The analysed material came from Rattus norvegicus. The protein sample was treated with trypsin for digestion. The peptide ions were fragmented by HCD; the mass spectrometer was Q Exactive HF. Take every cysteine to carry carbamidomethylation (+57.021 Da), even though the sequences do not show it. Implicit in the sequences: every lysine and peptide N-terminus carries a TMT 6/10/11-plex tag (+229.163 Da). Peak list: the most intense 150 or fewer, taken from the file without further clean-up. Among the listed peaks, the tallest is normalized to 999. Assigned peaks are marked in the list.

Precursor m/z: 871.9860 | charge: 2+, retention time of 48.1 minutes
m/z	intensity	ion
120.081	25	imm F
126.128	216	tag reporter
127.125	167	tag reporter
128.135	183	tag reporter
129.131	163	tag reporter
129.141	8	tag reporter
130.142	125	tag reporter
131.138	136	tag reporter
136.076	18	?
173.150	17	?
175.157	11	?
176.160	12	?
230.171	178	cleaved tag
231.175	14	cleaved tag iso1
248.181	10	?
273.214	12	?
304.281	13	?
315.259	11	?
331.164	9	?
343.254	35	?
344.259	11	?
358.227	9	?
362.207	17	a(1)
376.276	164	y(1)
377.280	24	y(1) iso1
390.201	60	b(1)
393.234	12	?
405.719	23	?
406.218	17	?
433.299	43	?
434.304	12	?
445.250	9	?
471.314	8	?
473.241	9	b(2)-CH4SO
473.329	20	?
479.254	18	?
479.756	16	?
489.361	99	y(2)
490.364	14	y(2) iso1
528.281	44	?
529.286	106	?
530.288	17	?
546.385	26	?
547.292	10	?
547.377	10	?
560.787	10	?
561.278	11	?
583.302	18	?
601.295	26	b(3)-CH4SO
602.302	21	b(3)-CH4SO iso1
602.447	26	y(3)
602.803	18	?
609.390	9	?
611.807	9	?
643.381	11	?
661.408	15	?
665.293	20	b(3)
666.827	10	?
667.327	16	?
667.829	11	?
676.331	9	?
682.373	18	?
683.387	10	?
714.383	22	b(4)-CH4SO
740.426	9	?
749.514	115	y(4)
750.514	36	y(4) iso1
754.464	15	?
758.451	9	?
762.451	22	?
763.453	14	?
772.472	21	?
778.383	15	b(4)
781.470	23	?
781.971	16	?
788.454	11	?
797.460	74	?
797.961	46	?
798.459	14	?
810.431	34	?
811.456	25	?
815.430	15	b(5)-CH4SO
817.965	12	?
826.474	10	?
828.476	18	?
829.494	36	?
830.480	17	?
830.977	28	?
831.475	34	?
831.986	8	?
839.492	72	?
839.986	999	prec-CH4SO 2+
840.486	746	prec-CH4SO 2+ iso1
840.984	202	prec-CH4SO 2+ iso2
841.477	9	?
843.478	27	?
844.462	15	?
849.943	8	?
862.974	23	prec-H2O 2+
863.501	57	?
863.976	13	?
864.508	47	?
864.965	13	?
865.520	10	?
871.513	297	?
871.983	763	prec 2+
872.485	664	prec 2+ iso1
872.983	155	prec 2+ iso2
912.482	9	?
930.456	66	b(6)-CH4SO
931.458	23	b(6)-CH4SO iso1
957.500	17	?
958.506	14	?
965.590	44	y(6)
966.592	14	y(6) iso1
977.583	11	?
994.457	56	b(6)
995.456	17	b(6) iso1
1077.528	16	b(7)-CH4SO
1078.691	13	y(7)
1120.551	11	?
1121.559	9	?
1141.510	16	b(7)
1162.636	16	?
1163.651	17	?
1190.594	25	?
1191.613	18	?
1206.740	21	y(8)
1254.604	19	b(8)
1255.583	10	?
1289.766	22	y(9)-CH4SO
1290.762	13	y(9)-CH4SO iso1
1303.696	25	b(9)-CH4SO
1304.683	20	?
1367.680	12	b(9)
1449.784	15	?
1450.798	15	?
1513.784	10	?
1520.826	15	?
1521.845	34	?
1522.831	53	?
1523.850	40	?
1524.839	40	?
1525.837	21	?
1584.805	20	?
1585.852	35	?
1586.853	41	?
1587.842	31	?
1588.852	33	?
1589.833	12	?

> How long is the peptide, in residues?
10 amino acid residues.

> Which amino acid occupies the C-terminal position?
K (lysine).

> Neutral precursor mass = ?
The calculation (m/z − 1.00728) × 2 returns 1741.957 Da.

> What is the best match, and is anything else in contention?
1) CM[+15.9949]QLTDFILK (secure)
Another precursor seems to contribute: HTDVQFYTEVGEITTDLGK/3 at m/z 871.13, with y(2) 433.30, y(3) 546.39, b(3) 583.30, y(4) 661.41, b(4) 682.37, b(5) 810.43, y(6) 863.50, b(6) 957.50